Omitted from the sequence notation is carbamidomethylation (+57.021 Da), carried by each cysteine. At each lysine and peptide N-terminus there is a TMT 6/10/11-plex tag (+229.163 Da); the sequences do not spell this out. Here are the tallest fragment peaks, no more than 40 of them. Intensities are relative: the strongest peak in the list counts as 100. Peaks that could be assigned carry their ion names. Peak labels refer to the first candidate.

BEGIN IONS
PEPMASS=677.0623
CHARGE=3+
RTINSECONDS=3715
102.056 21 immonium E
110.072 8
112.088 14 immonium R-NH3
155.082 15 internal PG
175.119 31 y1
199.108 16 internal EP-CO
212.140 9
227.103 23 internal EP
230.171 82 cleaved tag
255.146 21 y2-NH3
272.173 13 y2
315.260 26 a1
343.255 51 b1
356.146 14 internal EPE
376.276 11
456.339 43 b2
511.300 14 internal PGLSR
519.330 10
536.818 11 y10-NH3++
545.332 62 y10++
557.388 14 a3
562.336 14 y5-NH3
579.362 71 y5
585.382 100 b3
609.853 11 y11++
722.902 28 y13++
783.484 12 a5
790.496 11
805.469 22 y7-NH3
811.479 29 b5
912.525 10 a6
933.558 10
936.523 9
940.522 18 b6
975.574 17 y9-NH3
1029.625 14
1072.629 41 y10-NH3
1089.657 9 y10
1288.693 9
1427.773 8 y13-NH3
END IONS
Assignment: LLEPEEPGLSRPPLPR [0.99]
Formula: C89[13C]4H154N23[15N]O26
Calculated monoisotopic mass: 2028.1571 Da
Intensity explained: 90%
Bonds covered: 8 of 15
Taxon: Mus musculus
Observed mass: 2028.165 Da
Order not shown by the fragments: P4-E5, P7-R11, P12-L14

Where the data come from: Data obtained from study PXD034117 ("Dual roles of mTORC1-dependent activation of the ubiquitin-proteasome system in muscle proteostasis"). Origin (species): Mus musculus. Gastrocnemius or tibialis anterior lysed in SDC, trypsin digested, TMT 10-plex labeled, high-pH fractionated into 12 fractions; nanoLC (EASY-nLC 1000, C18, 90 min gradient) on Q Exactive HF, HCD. Sample conditions: material: skeletal muscle. Peptides were produced with trypsin as the protease. Acquired on Q Exactive HF.